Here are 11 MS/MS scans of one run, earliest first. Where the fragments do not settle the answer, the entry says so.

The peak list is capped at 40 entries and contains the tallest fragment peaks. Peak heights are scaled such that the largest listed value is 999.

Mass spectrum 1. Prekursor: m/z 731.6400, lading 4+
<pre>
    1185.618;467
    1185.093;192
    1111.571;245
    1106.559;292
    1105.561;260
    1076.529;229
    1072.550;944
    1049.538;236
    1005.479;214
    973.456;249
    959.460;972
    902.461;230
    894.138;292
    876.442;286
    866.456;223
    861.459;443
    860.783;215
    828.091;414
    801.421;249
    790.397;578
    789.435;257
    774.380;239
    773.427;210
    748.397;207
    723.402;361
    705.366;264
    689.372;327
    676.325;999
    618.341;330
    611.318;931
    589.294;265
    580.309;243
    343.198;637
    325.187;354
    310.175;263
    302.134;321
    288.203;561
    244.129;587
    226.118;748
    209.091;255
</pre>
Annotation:
310.18 y2 +YK
611.32 y5 +PGF
774.38 y6 +Y
959.46 y8 +GQ
1072.55 y9 +I
1185.62 y10 +L
705.37 y12^2 +SH
860.78 y24^3
244.13 b2 +DK
343.20 b3 +V
226.12 b2-18
325.19 b3-18
748.40 b15-18^2
Matches:
#1 DKVVLFGGSHGGFLVSHLIGQYPGFYK isolated at M+1, probability 90%
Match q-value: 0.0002
Stretches of unproven order: D1-K2, V4-V15, S16-H17, G20-Q21, P23-F25, Y26-K27

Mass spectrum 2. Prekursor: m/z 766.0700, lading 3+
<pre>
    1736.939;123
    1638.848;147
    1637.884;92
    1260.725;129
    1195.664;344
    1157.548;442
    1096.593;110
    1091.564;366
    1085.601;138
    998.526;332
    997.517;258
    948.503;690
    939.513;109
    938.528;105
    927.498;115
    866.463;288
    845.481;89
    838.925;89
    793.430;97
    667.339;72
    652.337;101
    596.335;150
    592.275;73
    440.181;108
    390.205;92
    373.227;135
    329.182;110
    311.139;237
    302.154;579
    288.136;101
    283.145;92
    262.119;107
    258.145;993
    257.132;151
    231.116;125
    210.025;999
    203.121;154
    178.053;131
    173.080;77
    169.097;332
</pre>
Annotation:
258.15 y3 +PAA
329.18 y4 +A
596.34 y7 +PVA
1096.59 y11
1195.66 y12 +V
866.46 y16^2
997.52 y18^2 +VY
1091.56 y20^2 +GM
302.15 b3 +LGM
948.50 b16^2
939.51 b16-18^2
169.10 int AP
203.12 int MV-28
231.12 int MV
283.15 int YF-28
288.14 int GMV
311.14 int YF
440.18 int YFE
Matches:
#1 LGMVYFELFVEDKKPVAAPAA isolated at M+1, probability 90%
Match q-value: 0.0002
Stretches of unproven order: G2-M3, V4-Y5, F6-F9, E11-K14, P15-V16, P19-A21

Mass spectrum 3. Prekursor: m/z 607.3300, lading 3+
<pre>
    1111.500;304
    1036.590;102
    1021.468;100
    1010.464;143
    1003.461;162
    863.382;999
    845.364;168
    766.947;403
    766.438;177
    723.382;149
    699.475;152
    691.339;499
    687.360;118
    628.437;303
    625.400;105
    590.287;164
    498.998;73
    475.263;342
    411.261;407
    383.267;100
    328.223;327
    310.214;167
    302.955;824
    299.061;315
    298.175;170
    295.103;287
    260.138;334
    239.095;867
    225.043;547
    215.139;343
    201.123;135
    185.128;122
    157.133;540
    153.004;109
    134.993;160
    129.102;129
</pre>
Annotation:
475.26 y4
590.29 y5 +D
691.34 y6 +T
863.38 y8 +GD
1010.46 y9 +F
1111.50 y10 +T
185.13 b2 +AL
845.36 y8-18
157.13 a2
298.18 int LPS
310.21 int LIT-18
328.22 int LIT
411.26 int LPSL
Matches:
#1 ALPSLLITFGDTDSNVR isolated at M+1, probability 90%
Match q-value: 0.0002
Stretches of unproven order: A1-L2, P3-I7, G10-D11, S14-R17

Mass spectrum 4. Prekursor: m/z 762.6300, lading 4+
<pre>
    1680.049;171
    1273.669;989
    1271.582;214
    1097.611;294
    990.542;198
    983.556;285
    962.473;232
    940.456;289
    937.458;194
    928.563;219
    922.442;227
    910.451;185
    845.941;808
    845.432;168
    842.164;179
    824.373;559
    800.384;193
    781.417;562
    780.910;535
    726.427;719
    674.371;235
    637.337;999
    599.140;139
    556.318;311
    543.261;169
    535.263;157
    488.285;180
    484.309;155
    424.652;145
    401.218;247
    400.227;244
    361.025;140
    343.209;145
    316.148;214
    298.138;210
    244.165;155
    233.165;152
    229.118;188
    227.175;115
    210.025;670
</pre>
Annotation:
535.26 y4
990.54 y8
1273.67 y10 +PW
637.34 y10^2
780.91 y13^2 +TSV
845.43 y14^2 +E
962.47 y16^2 +SF
229.12 b2 +DL
824.37 b8
937.46 b9 +L
800.38 b22^3
910.45 y15-17^2
781.42 y13^2 iso1
845.94 y14^2 iso1
Matches:
#1 DLGMNHGVLGESFETSVPWDKVLSLC(+57.02)R isolated at M+1, probability 90%
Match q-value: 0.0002
Stretches of unproven order: D1-L2, G3-V8, G10-E11, S12-F13, T15-V17, P18-W19, D20-V22, S24-R27

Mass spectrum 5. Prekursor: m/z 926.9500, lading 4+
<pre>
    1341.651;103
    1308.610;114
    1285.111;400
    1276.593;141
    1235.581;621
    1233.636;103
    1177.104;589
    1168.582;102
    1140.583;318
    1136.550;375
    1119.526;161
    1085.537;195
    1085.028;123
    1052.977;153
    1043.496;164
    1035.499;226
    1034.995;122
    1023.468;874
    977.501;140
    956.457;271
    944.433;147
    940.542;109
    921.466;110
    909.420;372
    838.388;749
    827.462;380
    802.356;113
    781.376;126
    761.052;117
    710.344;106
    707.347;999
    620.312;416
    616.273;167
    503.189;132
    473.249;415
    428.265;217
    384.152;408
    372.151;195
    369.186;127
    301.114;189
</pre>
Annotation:
473.25 y4
620.31 y5 +F
707.35 y6 +S
838.39 y7 +M
909.42 y8 +A
1023.47 y9 +N
1136.55 y10 +I
301.11 b3 +DGQ
372.15 b4 +A
503.19 b5 +M
616.27 b6 +L
802.36 b7 +W
1043.50 b18^2
1235.58 b22^2
1285.11 b23^2 +V
1341.65 b24^2 +I
956.46 b26^3 +NA
369.19 y3-17
1119.53 y10-17
1035.00 b18-17^2
1276.59 b23-17^2
1035.50 b18-17^2 iso1
Matches:
#1 DGQAMLWDLNEGKHLYTLPGN(+0.98)DVINAMSFSPNR, probability 45%
#2 DGQAMLWDLN(+0.98)EGKHLYTLPGNDVINAMSFSPNR, probability 20%
#3 DGQAMLWDLNEGKHLYTLPGNDVINAMSFSPNR isolated at M+1, probability 15%

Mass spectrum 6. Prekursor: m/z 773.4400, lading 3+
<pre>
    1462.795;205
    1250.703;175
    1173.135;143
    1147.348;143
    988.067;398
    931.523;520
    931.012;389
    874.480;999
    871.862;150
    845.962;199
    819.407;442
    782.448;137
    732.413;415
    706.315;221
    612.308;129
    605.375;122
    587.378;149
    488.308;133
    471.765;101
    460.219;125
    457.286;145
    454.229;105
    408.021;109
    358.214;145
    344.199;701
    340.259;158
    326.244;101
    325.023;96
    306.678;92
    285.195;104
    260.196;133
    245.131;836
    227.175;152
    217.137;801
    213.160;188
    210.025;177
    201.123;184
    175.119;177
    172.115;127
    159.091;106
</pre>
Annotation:
260.20 y2 +LK
488.31 y4 +DL
587.38 y5 +V
1462.80 y13
845.96 y15^2 +EV
874.48 y16^2 +G
931.01 y17^2 +L
245.13 b2 +MI
344.20 b3 +V
457.29 b4 +L
217.14 a2
213.16 int IV
227.18 int LL
326.24 int IVL
Matches:
#1 MIVLLGEVGGVEEYKIVDLLK isolated at M+1, probability 90%
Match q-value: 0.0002
Stretches of unproven order: M1-I2, E7-V8, G9-I16, D18-L19, L20-K21

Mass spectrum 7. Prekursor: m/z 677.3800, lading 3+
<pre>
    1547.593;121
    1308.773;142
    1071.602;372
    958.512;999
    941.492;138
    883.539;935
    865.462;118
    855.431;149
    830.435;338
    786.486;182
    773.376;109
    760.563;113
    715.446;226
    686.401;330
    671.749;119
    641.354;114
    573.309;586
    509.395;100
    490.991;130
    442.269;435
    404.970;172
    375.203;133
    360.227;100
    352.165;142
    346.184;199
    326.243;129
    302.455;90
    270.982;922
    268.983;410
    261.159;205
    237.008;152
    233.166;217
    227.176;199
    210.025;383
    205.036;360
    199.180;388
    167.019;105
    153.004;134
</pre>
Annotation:
346.18 y3 +GNR
573.31 y5 +NI
686.40 y6 +I
958.51 y9 +SNA
261.16 b2 +LF
375.20 b3 +N
1071.60 b10
641.35 b6-17
233.17 a2
Matches:
#1 LFNLAVSNVISNAINIGNR isolated at M+1, probability 85%
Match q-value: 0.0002
Stretches of unproven order: L1-F2, L4-I10, S11-A13, N15-I16, G17-R19

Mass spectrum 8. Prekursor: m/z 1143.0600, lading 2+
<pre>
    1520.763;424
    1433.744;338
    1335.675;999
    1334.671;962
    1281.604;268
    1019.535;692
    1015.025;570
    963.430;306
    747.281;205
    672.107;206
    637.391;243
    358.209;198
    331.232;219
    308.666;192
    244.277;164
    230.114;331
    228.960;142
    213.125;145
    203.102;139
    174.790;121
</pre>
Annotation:
331.23 y3 +LAK
1019.54 y9
1334.67 y12 +SEV
1433.74 y13 +V
1520.76 y14 +S
747.28 b7-17
1335.68 y12 iso1
Matches:
#1 TSGFNEQSVSEVMQAMQVLAK isolated at M+1, probability 85%
#2 TSGFN(+0.98)EQSVSEVMQAMQVLAK, probability 5%
Either deamidation, or the instrument picked a heavier isotope.
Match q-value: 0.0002
Stretches of unproven order: T1-Q7, S10-V12, M13-V18, L19-K21

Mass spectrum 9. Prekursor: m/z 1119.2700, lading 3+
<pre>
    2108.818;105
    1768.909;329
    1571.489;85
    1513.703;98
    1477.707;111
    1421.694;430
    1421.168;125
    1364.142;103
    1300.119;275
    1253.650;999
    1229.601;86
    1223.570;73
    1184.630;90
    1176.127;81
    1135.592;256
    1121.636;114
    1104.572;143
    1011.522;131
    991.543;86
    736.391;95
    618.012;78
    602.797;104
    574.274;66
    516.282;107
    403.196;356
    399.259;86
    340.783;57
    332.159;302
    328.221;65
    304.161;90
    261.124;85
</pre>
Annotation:
736.39 y7
1253.65 y12
1768.91 y17
332.16 int PYA
403.20 int PYAA
516.28 int PYAAL
Matches:
#1 QVEISEVQYAGVLGIPYAALPYASVAAGNYLK isolated at M+1, probability 60%

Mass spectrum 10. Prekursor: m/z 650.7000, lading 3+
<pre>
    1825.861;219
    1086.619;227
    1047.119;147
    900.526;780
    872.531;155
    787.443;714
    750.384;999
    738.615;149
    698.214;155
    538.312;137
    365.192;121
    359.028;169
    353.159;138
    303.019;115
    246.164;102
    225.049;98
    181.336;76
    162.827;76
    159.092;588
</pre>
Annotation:
538.31 y4
750.38 y6 +PD
787.44 b7
900.53 b8 +L
1086.62 b9 +W
872.53 a8
159.09 imm. W
Matches:
#1 ARDLFLALWIPDLFMK isolated at M+1, probability 90%
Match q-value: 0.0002
Stretches of unproven order: A1-A7, P11-D12, L13-K16

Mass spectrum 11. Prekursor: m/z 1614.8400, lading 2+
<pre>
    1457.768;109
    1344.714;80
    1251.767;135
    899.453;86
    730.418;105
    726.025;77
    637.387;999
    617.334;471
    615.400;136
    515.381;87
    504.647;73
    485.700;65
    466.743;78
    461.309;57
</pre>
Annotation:
617.33 y5
730.42 y6 +L
1344.71 y12
1457.77 y13 +L
Matches:
#1 TLGNVATGNDSLTQAVIDLGSLDEILPLMEK isolated at M+1, probability 40%
#2 TLGN(+0.98)VATGNDSLTQAVIDLGSLDEILPLMEK, probability 10%
#3 TLGNVATGN(+0.98)DSLTQAVIDLGSLDEILPLMEK, probability 5%
Either deamidation, or the instrument picked a heavier isotope.

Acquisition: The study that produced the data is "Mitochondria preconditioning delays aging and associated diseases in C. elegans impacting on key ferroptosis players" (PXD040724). Sample species: Caenorhabditis elegans. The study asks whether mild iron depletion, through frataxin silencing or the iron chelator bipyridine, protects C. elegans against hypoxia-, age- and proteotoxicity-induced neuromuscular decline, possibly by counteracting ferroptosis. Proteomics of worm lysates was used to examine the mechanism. Enzymatic digestion was performed using trypsin. Spectrometer: Q Exactive.